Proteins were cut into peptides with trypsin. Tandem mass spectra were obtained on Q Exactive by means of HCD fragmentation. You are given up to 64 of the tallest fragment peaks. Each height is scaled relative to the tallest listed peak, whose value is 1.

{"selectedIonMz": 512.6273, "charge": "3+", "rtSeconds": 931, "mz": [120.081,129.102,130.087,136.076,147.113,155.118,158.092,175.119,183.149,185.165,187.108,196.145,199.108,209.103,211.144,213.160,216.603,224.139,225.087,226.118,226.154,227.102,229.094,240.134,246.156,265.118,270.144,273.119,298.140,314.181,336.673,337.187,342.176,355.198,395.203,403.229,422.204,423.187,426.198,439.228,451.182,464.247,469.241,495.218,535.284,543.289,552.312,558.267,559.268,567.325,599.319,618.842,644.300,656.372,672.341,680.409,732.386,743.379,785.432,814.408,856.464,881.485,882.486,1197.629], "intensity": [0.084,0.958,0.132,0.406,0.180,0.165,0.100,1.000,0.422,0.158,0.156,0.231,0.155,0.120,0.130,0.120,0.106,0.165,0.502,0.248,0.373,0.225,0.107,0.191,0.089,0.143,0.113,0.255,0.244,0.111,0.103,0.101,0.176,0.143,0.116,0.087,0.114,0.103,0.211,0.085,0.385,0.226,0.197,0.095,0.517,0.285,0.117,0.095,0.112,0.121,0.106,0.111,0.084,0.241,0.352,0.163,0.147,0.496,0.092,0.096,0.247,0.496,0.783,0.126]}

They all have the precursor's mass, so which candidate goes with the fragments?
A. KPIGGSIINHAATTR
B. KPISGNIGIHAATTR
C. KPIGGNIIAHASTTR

C
For the b and y ions, the match counts are 4 for A, 4 for B and 12 for C.

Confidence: 0.99
Assignments:
- 175.119: y1
- 464.247: y4
- 535.284: y5
- 672.341: y6
- 336.673: y6++
- 743.379: y7
- 856.464: y8
- 1197.629: y12
- 599.319: y12++
- 226.154: b2
- 567.325: b6
- 680.409: b7
- 158.092: y1-NH3
- 229.094: int(GGN)
- 342.176: int(IGGN)
- 439.228: int(PIGGN)
- 552.312: int(PIGGNI)